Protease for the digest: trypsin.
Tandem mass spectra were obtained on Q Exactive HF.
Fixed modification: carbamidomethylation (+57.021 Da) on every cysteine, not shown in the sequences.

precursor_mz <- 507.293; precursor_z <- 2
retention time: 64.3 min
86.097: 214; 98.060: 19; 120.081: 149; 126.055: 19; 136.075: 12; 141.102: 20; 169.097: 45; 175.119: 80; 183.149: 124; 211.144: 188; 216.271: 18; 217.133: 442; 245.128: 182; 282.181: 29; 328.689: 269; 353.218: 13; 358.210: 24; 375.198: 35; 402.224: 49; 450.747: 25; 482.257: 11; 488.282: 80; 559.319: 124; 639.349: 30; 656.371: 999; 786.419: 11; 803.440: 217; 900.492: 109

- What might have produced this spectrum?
  IPFPALAER (confident)

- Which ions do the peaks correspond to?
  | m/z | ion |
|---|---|
| 86.097 | imm. L/I |
| 120.081 | imm. F |
| 141.102 | int(PA-CO) |
| 169.097 | int(PA) |
| 175.119 | y1 |
| 183.149 | a2 |
| 211.144 | b2 |
| 217.133 | int(PF-CO) |
| 245.128 | int(PF) |
| 282.181 | int(PAL) |
| 328.689 | y6++ |
| 353.218 | int(PALA) |
| 358.210 | b3 |
| 375.198 | y3 |
| 402.224 | y7++ |
| 450.747 | y8++ |
| 482.257 | int(PALAE) |
| 488.282 | y4 |
| 559.319 | y5 |
| 639.349 | y6-NH3 |
| 656.371 | y6 |
| 786.419 | y7-NH3 |
| 803.440 | y7 |
| 900.492 | y8 |

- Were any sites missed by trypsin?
  Missed cleavages: none.

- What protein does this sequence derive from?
  Pyruvate kinase (pyk, A0AAX1K3G1), residues 193 to 201.